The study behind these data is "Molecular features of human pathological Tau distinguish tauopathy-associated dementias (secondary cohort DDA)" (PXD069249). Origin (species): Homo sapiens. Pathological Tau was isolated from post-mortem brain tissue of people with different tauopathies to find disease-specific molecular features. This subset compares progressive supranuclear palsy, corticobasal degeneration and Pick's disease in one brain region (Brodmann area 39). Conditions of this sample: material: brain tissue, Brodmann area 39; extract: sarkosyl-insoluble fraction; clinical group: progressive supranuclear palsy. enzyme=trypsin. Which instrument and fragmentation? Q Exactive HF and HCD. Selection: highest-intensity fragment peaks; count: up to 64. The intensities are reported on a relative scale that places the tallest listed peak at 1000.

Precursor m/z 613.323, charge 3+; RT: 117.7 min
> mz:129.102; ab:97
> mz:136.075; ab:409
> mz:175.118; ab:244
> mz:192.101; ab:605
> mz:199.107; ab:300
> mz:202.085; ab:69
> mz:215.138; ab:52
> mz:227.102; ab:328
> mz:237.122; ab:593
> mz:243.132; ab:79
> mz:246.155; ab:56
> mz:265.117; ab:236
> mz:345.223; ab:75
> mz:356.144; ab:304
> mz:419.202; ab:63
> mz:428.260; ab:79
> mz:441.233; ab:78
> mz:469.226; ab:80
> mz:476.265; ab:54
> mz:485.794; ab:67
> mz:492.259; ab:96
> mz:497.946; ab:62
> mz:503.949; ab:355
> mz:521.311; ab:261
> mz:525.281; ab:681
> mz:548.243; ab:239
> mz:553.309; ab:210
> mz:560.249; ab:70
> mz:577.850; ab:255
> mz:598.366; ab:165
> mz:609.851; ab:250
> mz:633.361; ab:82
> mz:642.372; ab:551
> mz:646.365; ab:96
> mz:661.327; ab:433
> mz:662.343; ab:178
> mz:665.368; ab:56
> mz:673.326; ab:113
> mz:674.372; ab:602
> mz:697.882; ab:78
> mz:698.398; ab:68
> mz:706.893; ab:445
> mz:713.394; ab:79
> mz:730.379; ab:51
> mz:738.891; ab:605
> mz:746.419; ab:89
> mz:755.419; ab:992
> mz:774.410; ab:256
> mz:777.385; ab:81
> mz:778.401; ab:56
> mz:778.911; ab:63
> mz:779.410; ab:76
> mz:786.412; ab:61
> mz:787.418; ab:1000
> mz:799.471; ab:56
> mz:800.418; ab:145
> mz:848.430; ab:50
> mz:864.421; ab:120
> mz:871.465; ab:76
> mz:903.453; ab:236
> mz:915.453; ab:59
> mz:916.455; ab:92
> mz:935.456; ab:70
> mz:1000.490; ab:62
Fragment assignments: y(1) (175.12), y(10)²⁺ (553.31), y(11)²⁺ (609.85), y(12)²⁺ (674.37), y(13)²⁺ (738.89), y(14)²⁺ (787.42), y(14)³⁺ (525.28), b(2) (265.12), y(7)-NH3 (799.47), y(10)-CH4SO²⁺ (521.31), y(11)-CH4SO²⁺ (577.85), y(12)-CH4SO²⁺ (642.37), y(12)-H2O²⁺ (665.37), y(13)-CH4SO²⁺ (706.89), y(13)-NH3²⁺ (730.38), y(14)-CH4SO²⁺ (755.42), y(14)-NH3²⁺ (778.91), a(2) (237.12), PEE internal (356.14), PEEI internal (469.23), imm(Y) (136.08), y(14)-NH3²⁺ 13C (779.41)
Proposed peptides:
* YTPEEIAM[Oxidation]ATVTALRR 90%
Calculated mass: 1836.9404 Da
Share of listed intensity explained: 59%
Bond coverage: 6 of 15
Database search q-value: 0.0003
From protein: Fructose-bisphosphate aldolase C (ALDOC, P09972)
Residues: 244-259
Taxon: Homo sapiens
Neutral mass: 1836.947 Da
Order not fixed by the main ion series: Y1-T2, A7-R15